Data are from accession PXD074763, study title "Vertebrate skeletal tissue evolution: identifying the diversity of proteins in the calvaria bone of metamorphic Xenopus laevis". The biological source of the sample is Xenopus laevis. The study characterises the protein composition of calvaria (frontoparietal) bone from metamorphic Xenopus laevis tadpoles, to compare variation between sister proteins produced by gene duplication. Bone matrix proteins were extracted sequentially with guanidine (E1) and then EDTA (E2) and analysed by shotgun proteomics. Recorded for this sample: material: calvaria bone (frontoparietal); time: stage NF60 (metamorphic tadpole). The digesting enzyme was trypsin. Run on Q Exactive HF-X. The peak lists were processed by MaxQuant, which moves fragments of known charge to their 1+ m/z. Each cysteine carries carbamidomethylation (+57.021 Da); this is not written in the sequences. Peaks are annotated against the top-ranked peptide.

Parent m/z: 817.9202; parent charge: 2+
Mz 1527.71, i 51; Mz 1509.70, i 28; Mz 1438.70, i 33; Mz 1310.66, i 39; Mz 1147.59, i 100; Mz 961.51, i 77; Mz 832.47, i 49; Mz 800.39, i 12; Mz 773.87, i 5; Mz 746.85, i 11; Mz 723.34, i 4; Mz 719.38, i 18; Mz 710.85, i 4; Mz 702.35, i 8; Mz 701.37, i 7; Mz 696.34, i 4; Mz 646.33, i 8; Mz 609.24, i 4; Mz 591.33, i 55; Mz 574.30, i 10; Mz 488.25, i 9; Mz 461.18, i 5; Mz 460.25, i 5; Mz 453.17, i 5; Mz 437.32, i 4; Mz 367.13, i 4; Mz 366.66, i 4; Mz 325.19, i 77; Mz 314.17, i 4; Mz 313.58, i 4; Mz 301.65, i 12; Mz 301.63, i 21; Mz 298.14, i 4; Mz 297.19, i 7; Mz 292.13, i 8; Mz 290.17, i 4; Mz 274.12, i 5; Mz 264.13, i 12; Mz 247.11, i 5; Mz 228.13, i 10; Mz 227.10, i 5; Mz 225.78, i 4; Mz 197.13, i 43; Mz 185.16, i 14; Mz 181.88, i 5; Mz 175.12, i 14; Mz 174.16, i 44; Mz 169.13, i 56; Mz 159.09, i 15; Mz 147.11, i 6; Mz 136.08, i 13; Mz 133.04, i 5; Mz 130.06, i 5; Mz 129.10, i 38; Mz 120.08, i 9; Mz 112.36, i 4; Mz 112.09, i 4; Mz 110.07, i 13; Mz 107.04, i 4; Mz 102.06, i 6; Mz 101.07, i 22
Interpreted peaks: imm. Q at 101.07, imm. E at 102.06, imm. R-NH3 at 112.09, imm. F at 120.08, imm. Y at 136.08, imm. W at 159.09, a(2)+ at 169.13, y(1)+ at 175.12, b(2)+ at 197.13, internal-VQ at 228.13, internal-QY-CO at 264.13, internal-QY at 292.13, a(3)+ at 297.19, b(3)+ at 325.19, a(4)+ at 460.25, b(4)+ at 488.25, y(9)++ at 574.30, y(5)+ at 591.33, y(6)-H2O+ at 701.37, y(6)-NH3+ at 702.35, y(11)-H2O++ at 710.85, y(6)+ at 719.38, y(7)+ at 832.47, y(8)+ at 961.51, y(9)+ at 1147.59, y(10)+ at 1310.66, y(11)+ at 1438.70
Assignment: PVQYWEIQPATFR
Certainty: very high, 99%
Not ruled out: none found
Modified residues: none
Elemental formula: C78H111N19O20
Calculated monoisotopic mass: 1633.8253 Da
Precursor error: +0.3 ppm
Share of listed intensity explained: 67%
Backbone bonds with an ion: 8 of 12
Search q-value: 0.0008
Measured neutral mass: 1633.826 Da
Stretches of unproven order: P1-V2, P9-F12